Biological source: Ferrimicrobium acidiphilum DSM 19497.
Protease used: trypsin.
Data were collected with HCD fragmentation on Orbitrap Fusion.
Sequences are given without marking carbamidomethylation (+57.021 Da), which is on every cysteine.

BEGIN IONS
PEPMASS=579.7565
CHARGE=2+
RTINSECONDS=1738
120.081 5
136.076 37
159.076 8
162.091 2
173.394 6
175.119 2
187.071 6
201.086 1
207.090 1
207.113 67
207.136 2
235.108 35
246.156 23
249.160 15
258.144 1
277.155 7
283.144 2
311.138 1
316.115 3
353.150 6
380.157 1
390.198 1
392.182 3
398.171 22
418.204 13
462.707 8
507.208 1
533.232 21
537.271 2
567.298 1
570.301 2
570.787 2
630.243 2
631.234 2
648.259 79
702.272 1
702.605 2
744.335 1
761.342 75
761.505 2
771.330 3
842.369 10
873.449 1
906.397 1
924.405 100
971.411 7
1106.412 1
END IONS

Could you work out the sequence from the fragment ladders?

The precursor appears at m/z 579.7565 with charge 2+; its neutral mass is 1157.498 Da.

We read the y series from the C-terminus, starting from water plus a proton (19.018):
y1 175.119: +156.101 = R
y2 246.156: +71.037 = A
y4 418.204: +172.048 = possibly D + G
y5 533.232: +115.028 = D
y6 648.259: +115.027 = D
y7 761.342: +113.083 = L/I
y8 924.405: +163.063 = Y
Remainder from the last y ion to MH+: 234.10 = possibly A + Y, or F + S, or H + P

b ladder as read from the N-terminus, with a proton (1.007) as the base:
b2 235.108: +234.101 = possibly A + Y, or F + S, or H + P
b3 398.171: +163.063 = Y

Together the steps give [234.101]YLDD[172.048]AR, with each open stretch written as its mass. L = Leu or Ile.

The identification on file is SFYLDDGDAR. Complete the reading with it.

234.101 Da is SF, whose residues add up to 234.100.
172.048 Da is GD, whose residues add up to 172.048.
The whole peptide comes to 1157.499 Da, against 1157.498 measured.

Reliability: 99%
Ions assigned: Imm-F (120.081) | Imm-Y (136.076) | int. DA-CO (159.076) | y1 (175.119) | int. DA (187.071) | a2 (207.113) | b2 (235.108) | y2 (246.156) | int. YL-CO (249.160) | int. YL (277.155) | int. FY-CO (283.144) | int. FY (311.138) | b3-H2O (380.157) | int. YLD (392.182) | b3 (398.171) | y4 (418.204) | y8^2 (462.707) | int. YLDD (507.208) | y5 (533.232) | y6-H2O (630.243) | y6-NH3 (631.234) | y6 (648.259) | y7 (761.342) | y8-H2O (906.397) | y8 (924.405)